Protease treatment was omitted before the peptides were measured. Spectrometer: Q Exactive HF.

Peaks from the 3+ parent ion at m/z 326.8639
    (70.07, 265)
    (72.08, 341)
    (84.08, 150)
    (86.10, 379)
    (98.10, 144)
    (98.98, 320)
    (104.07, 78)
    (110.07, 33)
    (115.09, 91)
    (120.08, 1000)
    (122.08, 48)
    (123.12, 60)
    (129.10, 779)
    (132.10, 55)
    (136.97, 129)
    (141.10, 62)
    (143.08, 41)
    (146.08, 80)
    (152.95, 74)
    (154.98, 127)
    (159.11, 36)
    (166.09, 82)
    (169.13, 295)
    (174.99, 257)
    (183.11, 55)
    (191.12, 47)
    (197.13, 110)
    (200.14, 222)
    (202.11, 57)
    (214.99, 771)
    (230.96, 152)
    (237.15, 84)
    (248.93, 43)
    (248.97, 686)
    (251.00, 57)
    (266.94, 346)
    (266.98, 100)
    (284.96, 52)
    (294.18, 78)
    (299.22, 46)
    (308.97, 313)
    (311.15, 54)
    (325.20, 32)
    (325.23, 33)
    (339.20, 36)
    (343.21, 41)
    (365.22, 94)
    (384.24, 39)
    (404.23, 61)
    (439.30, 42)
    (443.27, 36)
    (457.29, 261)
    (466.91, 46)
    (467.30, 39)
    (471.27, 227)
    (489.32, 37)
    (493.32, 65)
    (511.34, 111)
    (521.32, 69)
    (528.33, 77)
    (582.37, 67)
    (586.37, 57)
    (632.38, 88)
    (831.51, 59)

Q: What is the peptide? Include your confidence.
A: FAKGPIAKF, 0.99

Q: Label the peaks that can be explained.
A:
immonium P 70.07
immonium K-NH3 84.08
immonium L/I 86.10
immonium F 120.08
y1 166.09
y3^2+ 183.11
a2 191.12
y2 294.18
internal GPIA 339.20
b7^2+ 343.21
y3 365.22
b4 404.23
y6 632.38
y8 831.51

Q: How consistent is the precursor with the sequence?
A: 0.0 ppm, based on a calculated m/z of 326.8639.

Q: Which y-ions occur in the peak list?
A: y1, y2, y3, y6 and y8.

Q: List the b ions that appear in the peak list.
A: b4 and b7.